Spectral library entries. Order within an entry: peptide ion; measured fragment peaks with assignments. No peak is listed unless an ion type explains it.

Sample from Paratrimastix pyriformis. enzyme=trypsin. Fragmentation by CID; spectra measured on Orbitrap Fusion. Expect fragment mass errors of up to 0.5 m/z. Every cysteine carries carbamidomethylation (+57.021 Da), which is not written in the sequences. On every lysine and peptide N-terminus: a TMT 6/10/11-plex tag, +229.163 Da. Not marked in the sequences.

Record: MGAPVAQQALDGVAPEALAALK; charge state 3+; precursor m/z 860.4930
<peaks>
376.29[63] y1+
489.34[76] y2+
560.39[62] y3+
631.34[17] y4+
634.98[39] y11++
685.11[55] b12++
725.42[32] b13-H2O++
734.36[98] b13++
744.48[20] y5+
769.95[99] b14++
784.85[15] y14++
809.61[16] b15-H2O++
975.14[65] b18++
1010.58[53] b19++
1041.57[100] y8+
1046.14[95] y19++ or b20++
1094.65[17] y9-H2O+
1102.92[77] b21++
1112.66[57] y9+
1467.92[57] b13+
1469.07[17] b13+ 13C
1538.86[32] b14+
1539.89[36] b14+ 13C
</peaks>
Confidence: 99%

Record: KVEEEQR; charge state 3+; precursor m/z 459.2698
<peaks>
175.18[4] y1+
286.25[4] y2-NH3+
294.43[5] b1++
303.27[38] y2+
343.94[4] b2++
408.47[16] b3++
432.28[3] y3+
453.59[7] parent-H2O+++
472.96[19] b4++
537.48[100] b5++
561.23[3] y4+
587.60[7] b1+
601.50[22] b6++
</peaks>
Confidence: 99%

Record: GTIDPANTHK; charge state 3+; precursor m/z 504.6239
<peaks>
257.25[3] y2++
307.86[3] y3++
364.90[5] y4++
376.28[7] y1+
377.21[1] y1+ 13C
440.15[21] y6-NH3++ or y6-H2O++
448.91[100] y6++
498.75[7] parent-H2O+++
513.32[6] y2+
616.33[60] b4+
617.47[12] b4+ 13C
784.37[3] b6+
898.47[1] b7+
</peaks>
Confidence: 99%

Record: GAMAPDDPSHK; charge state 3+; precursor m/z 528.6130
<peaks>
257.29[33] y2++
287.17[3] b1+
300.80[12] y3++
349.30[100] y4++
376.34[30] y1+
377.32[8] y1+ 13C
397.95[14] y5-H2O++
406.67[64] y5++
489.41[6] b3+
496.49[10] y2-NH3+
512.99[28] y7++
522.85[50] parent-H2O+++
560.33[22] b4+
600.53[10] y3+
697.42[6] y4+
772.67[62] b6+
887.40[43] b7+
888.48[28] b7+ 13C
</peaks>
Confidence: 99%

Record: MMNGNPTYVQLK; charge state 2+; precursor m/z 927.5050
<peaks>
333.34[4] a1+
361.30[13] b1+
362.22[4] b1+ 13C
376.33[27] y1+
377.40[5] y1+ 13C
464.22[3] a2+
489.49[16] y2+
490.61[5] y2+ 13C
492.20[8] b2+
578.20[4] a3+
599.53[6] y3-H2O+
600.32[8] y3-NH3+
606.26[15] b3+
607.34[6] b3+ 13C
617.45[28] y3+
618.44[13] y3+ 13C
663.29[11] b4+
664.36[6] b4+ 13C
716.44[24] y4+
717.53[13] y4+ 13C
749.37[12] a5+
777.32[67] b5+
778.40[44] b5+ 13C
879.59[11] y5+
919.43[100] parent-NH3++
975.52[8] b7+
980.61[3] y6+
1059.66[3] y7-H2O+
1060.75[7] y7-NH3+
1077.76[53] y7+
1120.59[4] b8-H2O+
1121.63[7] b8-NH3+
1122.57[3] b8-NH3+ 13C
1138.55[14] b8+
1191.84[5] y8+
1237.76[19] b9+
1248.87[9] y9+
1362.90[10] y10+
1365.83[10] b10+
1478.79[6] b11+
1493.86[6] y11+
</peaks>
Confidence: 99%

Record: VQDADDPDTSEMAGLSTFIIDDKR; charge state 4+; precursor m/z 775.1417
<peaks>
593.78[17] b9++
619.22[31] y8++
662.65[80] y9++
742.54[27] y18+++
747.69[100] y11++
758.29[14] b5+ or b12-H2O++
803.09[26] b13++
848.83[50] y13++
873.43[27] b6+
874.50[12] b6+ 13C
931.34[9] b16++
956.73[7] y15++
1186.59[4] b9+
</peaks>
Confidence: 99%